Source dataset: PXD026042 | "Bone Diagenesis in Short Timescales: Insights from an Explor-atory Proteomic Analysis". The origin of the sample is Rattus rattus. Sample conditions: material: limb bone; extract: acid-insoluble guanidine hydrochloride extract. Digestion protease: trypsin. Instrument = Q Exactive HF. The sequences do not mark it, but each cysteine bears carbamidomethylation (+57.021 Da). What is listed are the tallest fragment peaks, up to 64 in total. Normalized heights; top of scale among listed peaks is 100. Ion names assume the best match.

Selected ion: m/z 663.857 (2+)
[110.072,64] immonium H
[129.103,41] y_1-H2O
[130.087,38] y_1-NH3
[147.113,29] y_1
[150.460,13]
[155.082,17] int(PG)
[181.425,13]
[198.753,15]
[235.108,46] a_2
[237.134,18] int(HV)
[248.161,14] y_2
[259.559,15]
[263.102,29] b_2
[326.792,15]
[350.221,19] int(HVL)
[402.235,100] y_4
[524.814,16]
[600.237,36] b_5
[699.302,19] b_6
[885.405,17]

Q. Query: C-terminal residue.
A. Lysine, i.e. K.

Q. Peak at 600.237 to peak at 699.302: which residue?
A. The spacing comes out at 99.065. That corresponds to valine (V), residue mass 99.068.

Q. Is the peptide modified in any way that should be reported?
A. No.

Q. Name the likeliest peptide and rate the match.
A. DFAEHVLIPGTK
How sure: high